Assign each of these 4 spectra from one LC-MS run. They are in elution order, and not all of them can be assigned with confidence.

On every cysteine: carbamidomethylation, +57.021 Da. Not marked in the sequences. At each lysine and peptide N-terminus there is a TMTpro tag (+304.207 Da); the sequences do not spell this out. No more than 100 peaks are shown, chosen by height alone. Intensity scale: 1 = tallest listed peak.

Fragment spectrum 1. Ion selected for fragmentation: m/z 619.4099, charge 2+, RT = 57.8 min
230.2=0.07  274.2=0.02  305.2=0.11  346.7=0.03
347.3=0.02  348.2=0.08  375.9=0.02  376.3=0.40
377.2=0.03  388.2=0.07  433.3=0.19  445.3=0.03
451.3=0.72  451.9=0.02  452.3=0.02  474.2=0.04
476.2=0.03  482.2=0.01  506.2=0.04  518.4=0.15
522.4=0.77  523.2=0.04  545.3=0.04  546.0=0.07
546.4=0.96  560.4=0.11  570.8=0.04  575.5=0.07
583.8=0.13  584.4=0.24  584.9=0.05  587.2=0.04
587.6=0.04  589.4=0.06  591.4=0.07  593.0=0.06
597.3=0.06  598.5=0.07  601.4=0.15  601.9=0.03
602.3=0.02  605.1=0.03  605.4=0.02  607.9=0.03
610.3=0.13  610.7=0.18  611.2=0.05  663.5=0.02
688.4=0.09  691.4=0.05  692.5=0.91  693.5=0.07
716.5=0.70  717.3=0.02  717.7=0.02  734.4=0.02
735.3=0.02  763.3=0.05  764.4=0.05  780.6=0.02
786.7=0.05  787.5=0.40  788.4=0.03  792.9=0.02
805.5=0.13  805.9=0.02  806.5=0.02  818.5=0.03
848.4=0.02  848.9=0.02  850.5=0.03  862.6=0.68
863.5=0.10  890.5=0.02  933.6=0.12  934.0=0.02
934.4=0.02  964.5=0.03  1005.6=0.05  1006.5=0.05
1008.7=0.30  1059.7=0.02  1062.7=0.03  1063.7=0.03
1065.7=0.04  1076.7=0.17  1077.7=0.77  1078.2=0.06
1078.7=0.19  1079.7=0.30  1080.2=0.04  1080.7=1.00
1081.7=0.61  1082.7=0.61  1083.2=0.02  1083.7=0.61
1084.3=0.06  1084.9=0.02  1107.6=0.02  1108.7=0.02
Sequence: AGIAVAK
Certainty: 25%
Neutral mass: 1236.805 Da
Fragment annotation: 348.2 [a1], 376.3 [b1], 377.2 [b1 13C], 433.3 [b2], 451.3 [y1], 518.4 [a3], 522.4 [y2], 523.2 [y2 13C], 546.4 [b3], 610.7 [parent-H2O++], 688.4 [a5], 692.5 [y4], 693.5 [y4 13C], 716.5 [b5], 787.5 [b6], 788.4 [b6 13C], 805.5 [y5], 862.6 [y6], 863.5 [y6 13C]

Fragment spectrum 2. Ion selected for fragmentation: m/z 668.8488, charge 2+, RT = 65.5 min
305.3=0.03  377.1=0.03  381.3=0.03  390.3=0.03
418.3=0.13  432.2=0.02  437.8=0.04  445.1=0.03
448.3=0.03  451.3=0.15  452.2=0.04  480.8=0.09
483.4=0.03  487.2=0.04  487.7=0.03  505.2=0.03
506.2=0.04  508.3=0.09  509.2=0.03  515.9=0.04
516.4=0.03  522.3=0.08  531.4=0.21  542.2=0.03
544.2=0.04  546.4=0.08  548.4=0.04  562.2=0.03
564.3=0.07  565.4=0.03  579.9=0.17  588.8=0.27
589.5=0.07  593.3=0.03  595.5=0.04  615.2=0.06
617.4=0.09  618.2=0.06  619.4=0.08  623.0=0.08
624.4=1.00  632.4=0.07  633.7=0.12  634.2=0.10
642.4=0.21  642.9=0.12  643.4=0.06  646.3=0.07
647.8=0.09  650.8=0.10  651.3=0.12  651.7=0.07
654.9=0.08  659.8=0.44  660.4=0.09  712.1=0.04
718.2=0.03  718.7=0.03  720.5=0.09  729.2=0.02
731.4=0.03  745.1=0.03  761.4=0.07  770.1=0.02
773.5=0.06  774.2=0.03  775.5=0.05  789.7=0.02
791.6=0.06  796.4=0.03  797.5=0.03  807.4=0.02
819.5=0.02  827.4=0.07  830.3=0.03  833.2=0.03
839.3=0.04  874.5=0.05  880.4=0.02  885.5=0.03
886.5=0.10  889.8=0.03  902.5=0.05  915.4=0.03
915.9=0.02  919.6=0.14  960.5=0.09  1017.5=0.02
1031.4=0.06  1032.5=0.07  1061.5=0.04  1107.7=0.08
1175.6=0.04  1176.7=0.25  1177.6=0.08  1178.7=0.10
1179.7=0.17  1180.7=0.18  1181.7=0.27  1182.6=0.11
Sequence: DSGLDPAAMR
Certainty: 30%
Neutral mass: 1335.683 Da
Fragment annotation: 377.1 [y3], 448.3 [y4], 546.4 [b3-H2O], 564.3 [b3], 565.4 [b3 13C], 659.8 [parent-H2O++], 773.5 [y7], 830.3 [y8], 960.5 [b7], 1031.4 [b8]

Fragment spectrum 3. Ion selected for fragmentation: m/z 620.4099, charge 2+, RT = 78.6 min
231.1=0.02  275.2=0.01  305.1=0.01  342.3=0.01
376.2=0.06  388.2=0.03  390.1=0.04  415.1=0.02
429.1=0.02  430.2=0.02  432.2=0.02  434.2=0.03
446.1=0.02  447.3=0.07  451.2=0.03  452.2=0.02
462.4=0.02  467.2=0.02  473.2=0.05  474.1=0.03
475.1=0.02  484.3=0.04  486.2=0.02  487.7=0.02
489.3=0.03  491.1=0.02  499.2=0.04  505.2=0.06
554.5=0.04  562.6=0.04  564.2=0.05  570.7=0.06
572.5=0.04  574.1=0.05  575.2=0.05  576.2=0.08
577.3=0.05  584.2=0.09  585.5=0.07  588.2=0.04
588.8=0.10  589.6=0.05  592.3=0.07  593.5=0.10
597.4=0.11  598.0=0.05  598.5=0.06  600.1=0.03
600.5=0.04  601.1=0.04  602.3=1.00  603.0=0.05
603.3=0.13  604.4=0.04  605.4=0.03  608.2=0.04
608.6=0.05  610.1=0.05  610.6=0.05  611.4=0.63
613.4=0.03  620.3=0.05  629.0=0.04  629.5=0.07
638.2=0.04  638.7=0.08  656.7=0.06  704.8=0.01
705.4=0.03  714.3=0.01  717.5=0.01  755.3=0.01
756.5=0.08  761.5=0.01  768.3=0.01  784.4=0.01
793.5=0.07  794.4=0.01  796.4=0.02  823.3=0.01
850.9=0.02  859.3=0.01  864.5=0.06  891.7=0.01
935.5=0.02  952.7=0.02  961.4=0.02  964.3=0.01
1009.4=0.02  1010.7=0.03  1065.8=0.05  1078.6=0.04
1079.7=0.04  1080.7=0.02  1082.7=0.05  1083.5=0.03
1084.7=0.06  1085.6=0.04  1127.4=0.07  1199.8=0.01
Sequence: AAPLVPVLR
Certainty: 35%
Neutral mass: 1238.805 Da
Fragment annotation: 376.2 [b1], 447.3 [b2], 467.2 [y4-NH3], 484.3 [y4], 611.4 [parent-H2O++], 756.5 [b5], 793.5 [y7], 794.4 [y7 13C], 864.5 [y8], 1065.8 [b8]

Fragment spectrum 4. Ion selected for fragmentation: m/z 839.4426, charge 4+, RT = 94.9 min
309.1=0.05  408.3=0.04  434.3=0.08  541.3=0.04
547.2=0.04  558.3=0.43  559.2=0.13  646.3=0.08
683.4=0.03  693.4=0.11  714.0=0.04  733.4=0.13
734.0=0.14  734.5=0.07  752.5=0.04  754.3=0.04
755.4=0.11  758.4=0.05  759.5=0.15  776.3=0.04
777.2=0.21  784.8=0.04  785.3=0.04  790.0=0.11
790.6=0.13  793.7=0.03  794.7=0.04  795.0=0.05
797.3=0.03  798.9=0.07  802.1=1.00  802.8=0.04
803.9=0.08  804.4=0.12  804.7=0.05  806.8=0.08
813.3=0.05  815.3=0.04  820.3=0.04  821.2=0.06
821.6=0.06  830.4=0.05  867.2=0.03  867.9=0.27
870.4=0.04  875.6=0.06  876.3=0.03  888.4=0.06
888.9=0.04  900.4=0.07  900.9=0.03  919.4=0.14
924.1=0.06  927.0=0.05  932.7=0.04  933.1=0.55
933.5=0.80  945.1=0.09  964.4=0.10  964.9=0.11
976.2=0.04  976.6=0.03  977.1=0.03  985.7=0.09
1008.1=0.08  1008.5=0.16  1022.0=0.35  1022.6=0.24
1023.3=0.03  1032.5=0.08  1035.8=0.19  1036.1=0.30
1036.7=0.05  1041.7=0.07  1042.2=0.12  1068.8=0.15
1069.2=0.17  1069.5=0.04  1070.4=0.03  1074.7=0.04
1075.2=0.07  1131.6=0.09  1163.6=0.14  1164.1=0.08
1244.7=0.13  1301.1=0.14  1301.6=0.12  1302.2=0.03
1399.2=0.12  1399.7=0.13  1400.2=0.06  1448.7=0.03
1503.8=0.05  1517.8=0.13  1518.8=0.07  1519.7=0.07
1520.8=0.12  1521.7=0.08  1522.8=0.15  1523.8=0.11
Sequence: no peptide assigned
Neutral mass: 3353.741 Da

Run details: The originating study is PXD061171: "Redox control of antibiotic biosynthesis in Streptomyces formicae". Material from Streptomyces formicae was analysed. Sample details: material: whole-cell biomass; medium: SFM agar; time: 5 days growth. Protein digestion was performed with trypsin. Instrument: Orbitrap Eclipse (fragmentation by CID). Low-resolution MS/MS; allow 0.5 m/z on fragment masses.